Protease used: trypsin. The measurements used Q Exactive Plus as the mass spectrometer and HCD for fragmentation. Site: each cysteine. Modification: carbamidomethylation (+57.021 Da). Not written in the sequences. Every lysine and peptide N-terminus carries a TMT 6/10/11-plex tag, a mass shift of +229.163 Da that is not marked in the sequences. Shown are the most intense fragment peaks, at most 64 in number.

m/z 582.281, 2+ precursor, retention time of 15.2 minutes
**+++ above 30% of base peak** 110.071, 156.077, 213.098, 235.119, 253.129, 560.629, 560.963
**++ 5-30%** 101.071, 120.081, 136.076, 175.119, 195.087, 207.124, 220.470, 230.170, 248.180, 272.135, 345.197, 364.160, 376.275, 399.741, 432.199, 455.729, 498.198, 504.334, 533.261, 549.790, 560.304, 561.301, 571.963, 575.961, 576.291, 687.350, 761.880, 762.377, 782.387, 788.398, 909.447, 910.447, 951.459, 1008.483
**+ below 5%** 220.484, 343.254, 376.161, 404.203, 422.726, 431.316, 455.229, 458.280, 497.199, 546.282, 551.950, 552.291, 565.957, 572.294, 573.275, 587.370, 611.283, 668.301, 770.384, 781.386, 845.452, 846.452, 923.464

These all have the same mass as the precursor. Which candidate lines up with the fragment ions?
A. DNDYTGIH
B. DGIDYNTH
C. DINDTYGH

DINDTYGH, option C. b and y ion matches: 3 for A, 3 for B and 9 for C.

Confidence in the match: firm, 99%
Assigned peaks: 110.071 imm H; 136.076 imm Y; 156.077 y1; 195.087 y2-H2O; 213.098 y2; 230.170 intact tag; 345.197 b1; 376.161 y3; 458.280 b2; 573.275 p-H2O^2+; 687.350 b4; 770.384 b5-H2O; 788.398 b5; 923.464 a6; 951.459 b6; 1008.483 b7